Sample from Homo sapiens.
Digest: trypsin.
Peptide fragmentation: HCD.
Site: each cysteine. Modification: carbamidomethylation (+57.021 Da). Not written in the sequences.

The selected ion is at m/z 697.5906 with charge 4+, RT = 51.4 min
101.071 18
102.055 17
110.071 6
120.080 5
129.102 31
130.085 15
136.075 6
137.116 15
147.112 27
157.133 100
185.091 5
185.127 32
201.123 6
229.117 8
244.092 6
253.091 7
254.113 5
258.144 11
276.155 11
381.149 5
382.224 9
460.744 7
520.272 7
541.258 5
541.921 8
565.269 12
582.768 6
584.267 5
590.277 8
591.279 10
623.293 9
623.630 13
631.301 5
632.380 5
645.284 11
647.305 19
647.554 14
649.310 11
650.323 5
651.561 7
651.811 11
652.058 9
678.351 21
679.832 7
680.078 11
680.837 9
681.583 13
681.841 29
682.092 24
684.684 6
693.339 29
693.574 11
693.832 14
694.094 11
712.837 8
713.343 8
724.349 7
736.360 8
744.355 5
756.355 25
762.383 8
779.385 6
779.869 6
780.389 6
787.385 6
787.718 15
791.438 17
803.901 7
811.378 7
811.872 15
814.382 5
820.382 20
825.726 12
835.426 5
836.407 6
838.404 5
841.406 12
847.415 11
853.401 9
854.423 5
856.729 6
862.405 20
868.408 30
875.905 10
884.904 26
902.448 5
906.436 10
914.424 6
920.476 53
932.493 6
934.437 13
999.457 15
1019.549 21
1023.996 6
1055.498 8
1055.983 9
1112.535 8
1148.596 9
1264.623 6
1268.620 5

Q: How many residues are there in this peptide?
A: Number of residues: 23.

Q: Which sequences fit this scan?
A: AIQDHLLEVEQSKDQM[Oxidation]EKEMLEK - 0.95

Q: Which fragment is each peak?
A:
147.11: y1+ +K
276.16: y2+ +E
520.27: y4+ +ML
649.31: y5+ +E
591.28: y9++
712.84: y11++ +KD
756.36: y12++ +S
820.38: y13++ +Q
884.90: y14++ +E
590.28: y14+++
934.44: y15++ +V
623.29: y15+++
1055.50: y17++ +LE
787.39: y19+++ +HL
825.73: y20+++ +D
868.41: y21+++ +Q
651.56: y21++++
679.83: y22++++ +I
185.13: b2+ +AI
565.27: b5+ +QDH
678.35: b6+ +L
791.44: b7+ +L
920.48: b8+ +E
460.74: b8++
1019.55: b9+ +V
1148.60: b10+ +E
803.90: b14++
129.10: y1-H2O+
130.09: y1-NH3+
258.14: y2-H2O+
631.30: y5-H2O+
582.77: y9-NH3++
680.84: y11-CH4SO++
811.38: y13-H2O++
811.87: y13-NH3++
875.91: y14-H2O++
157.13: a2+
693.34: precursor-NH3++++
201.12: EV-CO internal
229.12: EV internal
244.09: QD internal
253.09: DH internal
381.15: QDH internal
101.07: immonium Q
102.06: immonium E
110.07: immonium H
623.63: y15+++ M+1
651.81: y21++++ M+1
652.06: y21++++ M+2
680.08: y22++++ M+1
713.34: y11++ M+1
787.72: y19+++ M+1